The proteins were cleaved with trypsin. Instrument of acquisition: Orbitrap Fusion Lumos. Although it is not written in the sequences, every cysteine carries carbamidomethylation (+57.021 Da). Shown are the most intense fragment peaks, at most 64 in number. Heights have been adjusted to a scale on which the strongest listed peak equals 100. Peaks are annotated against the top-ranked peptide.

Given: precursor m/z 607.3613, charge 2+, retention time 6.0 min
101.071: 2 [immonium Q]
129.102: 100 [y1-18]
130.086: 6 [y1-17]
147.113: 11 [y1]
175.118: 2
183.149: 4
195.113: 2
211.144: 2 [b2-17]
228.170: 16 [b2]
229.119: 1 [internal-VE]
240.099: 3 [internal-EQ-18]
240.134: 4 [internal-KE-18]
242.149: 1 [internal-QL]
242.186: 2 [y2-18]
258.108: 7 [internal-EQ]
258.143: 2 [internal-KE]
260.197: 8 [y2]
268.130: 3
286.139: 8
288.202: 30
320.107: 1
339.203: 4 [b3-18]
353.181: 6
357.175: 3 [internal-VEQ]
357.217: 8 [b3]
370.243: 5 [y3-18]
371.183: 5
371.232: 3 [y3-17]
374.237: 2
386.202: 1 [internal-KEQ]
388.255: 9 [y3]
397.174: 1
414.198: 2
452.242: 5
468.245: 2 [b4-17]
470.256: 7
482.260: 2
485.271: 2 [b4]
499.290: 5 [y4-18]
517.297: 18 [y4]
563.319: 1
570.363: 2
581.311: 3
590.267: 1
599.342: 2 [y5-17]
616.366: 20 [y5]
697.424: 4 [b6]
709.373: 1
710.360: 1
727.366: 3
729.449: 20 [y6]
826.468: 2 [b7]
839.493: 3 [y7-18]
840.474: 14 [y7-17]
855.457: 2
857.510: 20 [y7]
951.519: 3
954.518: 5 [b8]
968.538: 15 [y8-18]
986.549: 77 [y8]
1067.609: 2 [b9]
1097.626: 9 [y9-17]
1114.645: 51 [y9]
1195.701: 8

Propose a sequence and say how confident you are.
VKEQLVEQLK 0.99